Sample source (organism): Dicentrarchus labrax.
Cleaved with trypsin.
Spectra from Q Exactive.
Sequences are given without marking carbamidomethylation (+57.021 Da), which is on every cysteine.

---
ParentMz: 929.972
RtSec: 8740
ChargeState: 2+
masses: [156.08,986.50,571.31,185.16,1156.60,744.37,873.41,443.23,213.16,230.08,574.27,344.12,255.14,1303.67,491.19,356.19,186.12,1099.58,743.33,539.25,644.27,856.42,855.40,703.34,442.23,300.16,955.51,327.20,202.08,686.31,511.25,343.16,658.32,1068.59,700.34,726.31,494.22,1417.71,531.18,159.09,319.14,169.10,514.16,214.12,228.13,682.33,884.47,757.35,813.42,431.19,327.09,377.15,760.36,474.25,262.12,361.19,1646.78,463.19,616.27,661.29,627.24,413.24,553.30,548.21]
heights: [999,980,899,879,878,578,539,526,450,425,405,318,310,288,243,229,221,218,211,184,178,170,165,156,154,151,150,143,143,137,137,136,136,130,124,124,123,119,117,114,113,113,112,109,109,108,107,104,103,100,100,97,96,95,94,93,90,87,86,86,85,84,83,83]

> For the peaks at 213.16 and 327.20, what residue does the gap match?
A difference of 114.04 is observed; it matches asparagine (N), residue mass 114.04.

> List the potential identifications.
VINDNFGIIEGLMSTVH (99%)

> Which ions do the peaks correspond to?
* 156.08 = y1
* 255.14 = y2
* 356.19 = y3
* 443.23 = y4
* 574.27 = y5
* 744.37 = y7
* 873.41 = y8
* 986.50 = y9
* 1099.58 = y10
* 1156.60 = y11
* 1303.67 = y12
* 1417.71 = y13
* 1646.78 = y15
* 213.16 = b2
* 327.20 = b3
* 442.23 = b4
* 703.34 = b6
* 760.36 = b7
* 855.40 = y8-H2O
* 539.25 = b5-NH3
* 686.31 = b6-NH3
* 743.33 = b7-NH3
* 856.42 = b8-NH3
* 185.16 = a2
* 202.08 = ND-CO internal
* 228.13 = IN internal
* 230.08 = ND internal
* 262.12 = NF internal
* 300.16 = IEG internal
* 319.14 = NFG internal
* 343.16 = IND internal
* 344.12 = NDN internal
* 377.15 = DNF internal
* 413.24 = GIIE internal
* 431.19 = EGLM internal
* 491.19 = NDNF internal

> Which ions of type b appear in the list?
b2, b3, b4, b6 and b7.

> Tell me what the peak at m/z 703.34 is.
m/z 703.34 is assigned as b6, that is, the first 6 residues (VINDNF), charge 1+.

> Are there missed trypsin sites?
None.

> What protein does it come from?
Glyceraldehyde-3-phosphate dehydrogenase (A0A8C4DCF7), residues 192 to 208 (shared; other genes: 9).